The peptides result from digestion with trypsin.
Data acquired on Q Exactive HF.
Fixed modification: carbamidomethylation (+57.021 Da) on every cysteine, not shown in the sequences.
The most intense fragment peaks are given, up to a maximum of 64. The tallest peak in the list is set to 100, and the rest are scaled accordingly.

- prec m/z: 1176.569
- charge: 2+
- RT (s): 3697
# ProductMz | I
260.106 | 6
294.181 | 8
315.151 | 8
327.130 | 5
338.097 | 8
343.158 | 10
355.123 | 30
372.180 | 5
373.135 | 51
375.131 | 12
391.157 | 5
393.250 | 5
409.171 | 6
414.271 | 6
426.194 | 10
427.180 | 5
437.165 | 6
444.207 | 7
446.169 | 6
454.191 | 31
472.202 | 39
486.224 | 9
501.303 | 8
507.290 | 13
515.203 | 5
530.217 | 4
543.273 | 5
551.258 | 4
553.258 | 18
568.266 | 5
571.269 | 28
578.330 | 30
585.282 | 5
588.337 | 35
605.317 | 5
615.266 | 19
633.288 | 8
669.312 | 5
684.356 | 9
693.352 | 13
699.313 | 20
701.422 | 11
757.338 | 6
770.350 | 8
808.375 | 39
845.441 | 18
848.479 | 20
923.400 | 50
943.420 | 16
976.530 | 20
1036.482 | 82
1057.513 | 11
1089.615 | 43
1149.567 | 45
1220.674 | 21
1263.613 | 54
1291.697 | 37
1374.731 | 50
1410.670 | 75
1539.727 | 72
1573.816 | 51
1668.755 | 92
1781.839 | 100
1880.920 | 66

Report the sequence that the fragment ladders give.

For precursor m/z 1176.569 and charge 2+: neutral mass 2351.123 Da.

For the y series, read from the C-terminus and start from water plus a proton (19.018):
y2 294.181: +275.163 = a gap consistent with F + K
y3 393.250: +99.069 = V
y4 507.290: +114.040 = N
y5 578.330: +71.040 = A
y6 693.352: +115.022 = D
y7 808.375: +115.023 = D
y8 923.400: +115.025 = D
y9 1036.482: +113.082 = L/I
y10 1149.567: +113.085 = L/I
y11 1263.613: +114.046 = N
y12 1410.670: +147.057 = F
y13 1539.727: +129.057 = E
y14 1668.755: +129.028 = E
y15 1781.839: +113.084 = L/I
y16 1880.920: +99.081 = V
The last y ion falls 471.21 short of MH+, which corresponds to a gap, left open

The b series is read from the N-terminus and starts from a proton (1.007):
b ion 373.135: +372.128 = a gap, left open
b ion 472.202: +99.067 = V
b ion 571.269: +99.067 = V
b ion 684.356: +113.087 = L/I

Reading, N- to C-terminus: <372.128>VVLEEFNLLDDDANV<275.163> (unresolved stretches are given as masses). L is written for L/I.

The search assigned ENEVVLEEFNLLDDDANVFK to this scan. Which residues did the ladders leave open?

ENE weighs 372.128, for the gap of 372.128.
FK weighs 275.163, for the gap of 275.163.
Whole peptide: calculated 2351.117 Da, measured 2351.123.

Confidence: near certain, 99%
Peaks accounted for: y15 1781.839, y14 1668.755, y9 1036.482, y12 1410.670, y13 1539.727, y16 1880.920, y11 1263.613, b3 373.135, y8 923.400, y10 1149.567, y7 808.375, b4 472.202, b4-H2O 454.191, b3-H2O 355.123, y5 578.330, b5 571.269, b5-H2O 553.258, y6 693.352, y4 507.290, internal NEV 343.158, b6 684.356, y2 294.181, a4 444.207, internal EFN 391.157, y3 393.250, a5 543.273